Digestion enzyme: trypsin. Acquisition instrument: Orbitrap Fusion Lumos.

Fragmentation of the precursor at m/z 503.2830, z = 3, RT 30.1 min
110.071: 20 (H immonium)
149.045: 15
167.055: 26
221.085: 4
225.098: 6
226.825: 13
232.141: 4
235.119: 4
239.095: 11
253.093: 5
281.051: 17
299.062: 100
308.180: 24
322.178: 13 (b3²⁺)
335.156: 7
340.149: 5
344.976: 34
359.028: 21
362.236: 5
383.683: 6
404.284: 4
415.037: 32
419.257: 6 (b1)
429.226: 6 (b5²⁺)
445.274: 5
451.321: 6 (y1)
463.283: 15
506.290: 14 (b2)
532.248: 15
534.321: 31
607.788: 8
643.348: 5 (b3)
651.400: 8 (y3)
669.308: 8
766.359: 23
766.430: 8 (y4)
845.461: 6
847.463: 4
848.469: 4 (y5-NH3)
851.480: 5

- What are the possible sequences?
  #1 (tmtpro)-NSHVN(deam)AEK(tmtpro) | secure

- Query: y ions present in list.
  y1, y3 and y4.

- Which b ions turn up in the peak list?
  b1, b2, b3 and b5.

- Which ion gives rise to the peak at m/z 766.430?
  m/z 766.430 is identified as y4, representing the last 4 residues (NAEK), charge 1+.

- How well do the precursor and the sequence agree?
  Expected m/z 503.2835; deviation -1.0 ppm.